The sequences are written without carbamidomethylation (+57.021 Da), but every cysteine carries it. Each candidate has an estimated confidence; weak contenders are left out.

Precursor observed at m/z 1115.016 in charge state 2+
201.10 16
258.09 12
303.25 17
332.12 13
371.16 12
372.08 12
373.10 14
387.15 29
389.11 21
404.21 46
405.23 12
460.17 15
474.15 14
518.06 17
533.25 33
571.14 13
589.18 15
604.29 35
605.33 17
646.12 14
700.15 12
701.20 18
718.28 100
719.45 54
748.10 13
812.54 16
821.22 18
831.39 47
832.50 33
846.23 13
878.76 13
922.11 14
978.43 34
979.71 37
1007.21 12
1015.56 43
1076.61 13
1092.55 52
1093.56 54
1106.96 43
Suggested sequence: AEWSDEQYQNFINAETKR - 99%
Modifications: none
Formula: C97H141N27O34
Theoretical neutral mass: 2228.0134 Da
Explained intensity: 57%
Bond coverage: 12 of 17
Protein match: 5-methyltetrahydropteroyltriglutamate--homocysteine methyltransferase (metE, P80877)
Residues: 454-471
Species: Bacillus subtilis
Neutral mass: 2228.017 Da
Peak assignments: 201.10: b2+, 303.25: y2+, 387.15: b3+, 404.21: y3+, 405.23: y3+ M+1, 474.15: b4+, 533.25: y4+, 571.14: b5-H2O+, 589.18: b5+, 604.29: y5+, 605.33: y5+ M+1, 700.15: b6-H2O+, 701.20: b6-NH3+ or y6-NH3+, 718.28: y6+ or b6+, 831.39: y7+, 846.23: b7+, 922.11: y15++, 978.43: y8+, 1092.55: y9+, 1106.96: parent-NH3++

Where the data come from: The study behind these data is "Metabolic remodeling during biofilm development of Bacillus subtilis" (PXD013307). This sample is of Bacillus subtilis subsp. subtilis NCIB 3610 = ATCC 6051 = DSM 10 origin. Sample conditions: strain: NCIB 3610; material: pellicle biofilm cells; time: 32 h. Digested with trypsin. Fragmented using HCD. Low-resolution MS/MS; allow 0.5 m/z on fragment masses.